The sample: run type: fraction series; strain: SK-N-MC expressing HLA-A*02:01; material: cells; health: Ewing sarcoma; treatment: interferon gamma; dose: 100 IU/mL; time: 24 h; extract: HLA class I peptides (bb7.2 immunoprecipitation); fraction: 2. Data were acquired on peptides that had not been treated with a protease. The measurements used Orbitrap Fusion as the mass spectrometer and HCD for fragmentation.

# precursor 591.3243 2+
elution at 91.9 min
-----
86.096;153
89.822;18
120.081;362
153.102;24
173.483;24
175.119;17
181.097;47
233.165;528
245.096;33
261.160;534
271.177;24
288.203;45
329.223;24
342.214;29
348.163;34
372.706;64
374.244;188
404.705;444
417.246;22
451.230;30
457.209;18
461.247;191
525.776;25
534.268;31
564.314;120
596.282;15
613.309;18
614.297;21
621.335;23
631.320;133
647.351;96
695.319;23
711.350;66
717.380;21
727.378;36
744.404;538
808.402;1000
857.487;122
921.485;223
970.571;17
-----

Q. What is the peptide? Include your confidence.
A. FLLPM[+15.9949]FERL
Reliability: 99%
Not ruled out: none found

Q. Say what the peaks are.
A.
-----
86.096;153 [imm. L/I]
89.822;18 [unknown]
120.081;362 [imm. F]
153.102;24 [unknown]
173.483;24 [unknown]
175.119;17 [unknown]
181.097;47 [unknown]
233.165;528 [a2]
245.096;33 [internal PM[+15.9949]]
261.160;534 [b2]
271.177;24 [y2-NH3]
288.203;45 [y2]
329.223;24 [unknown]
342.214;29 [unknown]
348.163;34 [unknown]
372.706;64 [y6-CH4SO++]
374.244;188 [b3]
404.705;444 [y6++]
417.246;22 [y3]
451.230;30 [unknown]
457.209;18 [unknown]
461.247;191 [y7++]
525.776;25 [b8++]
534.268;31 [unknown]
564.314;120 [y4]
596.282;15 [unknown]
613.309;18 [unknown]
614.297;21 [unknown]
621.335;23 [unknown]
631.320;133 [unknown]
647.351;96 [y5-CH4SO]
695.319;23 [unknown]
711.350;66 [y5]
717.380;21 [unknown]
727.378;36 [unknown]
744.404;538 [y6-CH4SO]
808.402;1000 [y6]
857.487;122 [y7-CH4SO]
921.485;223 [y7]
970.571;17 [y8-CH4SO]
-----

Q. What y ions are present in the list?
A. y2, y3, y4, y5, y6 and y7.

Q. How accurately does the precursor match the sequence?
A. The calculated m/z is 591.3230, so the error is +2.2 ppm.

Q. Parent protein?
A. ATP-dependent RNA helicase DDX54 (DDX54, Q8TDD1), residues 150 to 158.

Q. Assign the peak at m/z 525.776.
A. At m/z 525.776: b8++, corresponding to the first 8 residues (FLLPMFER), charge 2+.